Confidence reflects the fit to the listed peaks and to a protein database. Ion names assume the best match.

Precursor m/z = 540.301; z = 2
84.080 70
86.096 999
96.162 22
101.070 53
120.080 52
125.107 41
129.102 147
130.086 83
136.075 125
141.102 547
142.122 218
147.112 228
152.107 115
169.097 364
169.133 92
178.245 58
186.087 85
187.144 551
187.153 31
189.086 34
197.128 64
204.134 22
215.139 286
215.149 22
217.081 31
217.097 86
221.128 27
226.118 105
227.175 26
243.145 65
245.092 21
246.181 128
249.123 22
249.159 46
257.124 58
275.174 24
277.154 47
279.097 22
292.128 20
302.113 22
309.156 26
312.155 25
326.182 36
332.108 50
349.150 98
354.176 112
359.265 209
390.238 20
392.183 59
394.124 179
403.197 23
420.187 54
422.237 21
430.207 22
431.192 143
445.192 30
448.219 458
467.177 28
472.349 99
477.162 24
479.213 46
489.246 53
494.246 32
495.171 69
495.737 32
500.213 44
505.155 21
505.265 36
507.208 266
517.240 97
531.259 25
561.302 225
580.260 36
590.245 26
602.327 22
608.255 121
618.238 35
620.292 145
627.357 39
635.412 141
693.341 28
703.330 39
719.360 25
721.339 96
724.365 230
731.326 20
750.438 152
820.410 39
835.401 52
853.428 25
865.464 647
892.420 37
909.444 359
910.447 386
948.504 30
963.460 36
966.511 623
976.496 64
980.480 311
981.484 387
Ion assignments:
147.112	y1
246.181	y2
359.265	y3
472.349	y4
635.412	y5
750.438	y6
865.464	y7
966.511	y8
215.139	b2
445.192	b4
608.255	b5
721.339	b6
129.102	y1-H2O
130.086	y1-NH3
948.504	y8-H2O
197.128	b2-H2O
312.155	b3-H2O
590.245	b5-H2O
703.330	b6-H2O
187.144	a2
580.260	a5
693.341	a6
332.108	internal-TDD
390.238	internal-YIL
392.183	internal-DYI
394.124	internal-DDY
495.171	internal-TDDY
505.265	internal-DYIL
507.208	internal-DDYI
84.080	immonium K-NH3
86.096	immonium L/I
136.075	immonium Y
Putative IDs:
#1 LTDDYILVK (99%)
Chemical formula: C50H82N10O16
Share of listed intensity explained: 48%
Bonds covered: 8 of 8
Neutral mass: 1078.587 Da

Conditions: Source organism: Prevotella intermedia ATCC 25611 = DSM 20706. Experimental condition: strain: ATCC 25611; medium: brain-heart infusion and tryptic soy broth with hemin, vitamin K and cysteine; time: 24 h growth. Enzyme used for proteolysis: trypsin. Acquisition details: instrument Orbitrap Fusion Lumos, fragmentation HCD.